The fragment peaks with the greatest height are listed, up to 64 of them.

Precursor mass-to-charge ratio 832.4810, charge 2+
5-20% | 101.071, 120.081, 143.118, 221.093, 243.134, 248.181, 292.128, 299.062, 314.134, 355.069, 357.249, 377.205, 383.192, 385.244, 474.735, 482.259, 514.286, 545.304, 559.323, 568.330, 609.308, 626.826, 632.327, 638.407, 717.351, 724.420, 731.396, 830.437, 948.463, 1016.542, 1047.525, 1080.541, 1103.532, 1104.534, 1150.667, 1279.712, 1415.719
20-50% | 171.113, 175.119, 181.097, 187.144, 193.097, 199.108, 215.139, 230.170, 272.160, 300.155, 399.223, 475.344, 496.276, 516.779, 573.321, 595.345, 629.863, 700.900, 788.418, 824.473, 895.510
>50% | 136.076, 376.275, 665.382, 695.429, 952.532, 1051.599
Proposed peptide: TIGLEVVGAEGYVK[+229.1629]
Estimated probability: 99%
Next best: none
Mods: a TMT 6/10/11-plex tag on K14
Formula: C73[13C]4H127N16[15N]O23
Share of listed intensity explained: 57%
Backbone bonds with an ion: 12 of 13
Observed mass: 1662.947 Da
Labelled peaks:
y1: 376.275
y2: 475.344
y3: 638.407
y4: 695.429
y5: 824.473
y6: 895.510
y7: 952.532
y8: 1051.599
y9: 1150.667
y10: 1279.712
b2: 215.139
b3: 272.160
b4: 385.244
b5: 514.286
b5-18: 496.276
b6-18: 595.345
a2: 187.144
a4: 357.249
int. IG-28: 143.118
int. IG: 171.113
int. GY-28: 193.097
int. GY: 221.093
int. LE: 243.134
int. GLE: 300.155
int. GLEV: 399.223
immonium Y: 136.076
tag ion: 230.170

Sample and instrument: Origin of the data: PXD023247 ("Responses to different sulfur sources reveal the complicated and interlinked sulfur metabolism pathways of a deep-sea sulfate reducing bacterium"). Organism: Oceanidesulfovibrio marinus. Sample details: run type: fraction series; strain: CS1; material: cells. The sample was digested using trypsin. Spectra from Q Exactive Plus, fragmentation method HCD.